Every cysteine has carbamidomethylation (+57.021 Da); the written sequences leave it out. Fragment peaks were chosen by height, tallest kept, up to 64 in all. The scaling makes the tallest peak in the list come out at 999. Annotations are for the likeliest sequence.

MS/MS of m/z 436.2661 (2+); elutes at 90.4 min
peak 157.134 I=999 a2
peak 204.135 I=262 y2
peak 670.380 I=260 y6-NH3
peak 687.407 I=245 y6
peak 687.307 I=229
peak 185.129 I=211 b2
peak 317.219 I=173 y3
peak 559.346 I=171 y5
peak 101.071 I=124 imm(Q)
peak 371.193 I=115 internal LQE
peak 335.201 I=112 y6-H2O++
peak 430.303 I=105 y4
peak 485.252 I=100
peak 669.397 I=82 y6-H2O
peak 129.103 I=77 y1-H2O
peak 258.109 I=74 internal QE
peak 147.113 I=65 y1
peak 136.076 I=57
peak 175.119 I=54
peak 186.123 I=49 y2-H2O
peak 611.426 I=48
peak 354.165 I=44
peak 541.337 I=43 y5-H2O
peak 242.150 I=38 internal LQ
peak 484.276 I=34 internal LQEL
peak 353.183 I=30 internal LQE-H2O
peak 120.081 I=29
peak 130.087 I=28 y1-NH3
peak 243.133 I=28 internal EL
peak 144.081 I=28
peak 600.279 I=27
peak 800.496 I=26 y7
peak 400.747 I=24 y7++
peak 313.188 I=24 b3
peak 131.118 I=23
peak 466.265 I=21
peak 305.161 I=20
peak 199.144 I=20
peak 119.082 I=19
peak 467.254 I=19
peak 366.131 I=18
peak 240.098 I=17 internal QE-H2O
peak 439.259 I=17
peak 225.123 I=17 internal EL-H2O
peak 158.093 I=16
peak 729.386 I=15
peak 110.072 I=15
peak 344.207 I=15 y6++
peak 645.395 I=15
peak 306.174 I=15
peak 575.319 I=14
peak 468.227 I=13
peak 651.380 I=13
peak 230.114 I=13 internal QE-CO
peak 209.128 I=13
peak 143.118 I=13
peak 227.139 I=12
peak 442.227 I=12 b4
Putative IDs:
  ALQELLGK, toss-up
  ALQEILGK, toss-up
These differ only by I and L, which have the same mass.

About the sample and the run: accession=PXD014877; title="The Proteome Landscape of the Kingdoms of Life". Conditions of this sample: organism: Gallus gallus; fraction: high-pH fraction 7. Enzyme used for proteolysis: trypsin. Mass spectrometer Q Exactive, fragmentation HCD.